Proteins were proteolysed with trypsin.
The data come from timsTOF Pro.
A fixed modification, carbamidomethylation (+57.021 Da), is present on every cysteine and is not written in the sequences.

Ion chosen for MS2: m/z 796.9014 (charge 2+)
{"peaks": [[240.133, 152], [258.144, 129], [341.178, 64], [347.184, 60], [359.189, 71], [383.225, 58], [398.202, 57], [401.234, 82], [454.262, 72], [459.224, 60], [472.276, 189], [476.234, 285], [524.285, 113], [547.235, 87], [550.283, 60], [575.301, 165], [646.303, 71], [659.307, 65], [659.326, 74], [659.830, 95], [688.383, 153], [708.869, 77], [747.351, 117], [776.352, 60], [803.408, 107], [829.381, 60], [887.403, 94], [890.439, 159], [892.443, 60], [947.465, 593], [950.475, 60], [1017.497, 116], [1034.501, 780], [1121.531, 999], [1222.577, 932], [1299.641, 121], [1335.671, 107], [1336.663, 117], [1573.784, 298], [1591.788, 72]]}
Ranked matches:
- ASVLTSSGSDLVEAEK, probability 99%
Error: -3.7 ppm
Explained intensity: 76%
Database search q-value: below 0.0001
Neutral mass: 1591.788 Da
Residues whose order the peaks leave open: A1-V3, E13-K16
Explained peaks:
  476.234 y4+
  575.301 y5+ +V
  688.383 y6+ +L
  803.408 y7+ +D
  890.439 y8+ +S
  947.465 y9+ +G
  1034.501 y10+ +S
  1121.531 y11+ +S
  1222.577 y12+ +T
  1335.671 y13+ +L
  258.144 b3+ +ASV
  472.276 b5+ +LT
  659.326 y13-H2O++
  659.830 y13-NH3++
  708.869 y14-H2O++
  240.133 b3-H2O+
  454.262 b5-H2O+
  887.403 b10-H2O+
  1299.641 b14-H2O+
  1336.663 y13+ isotope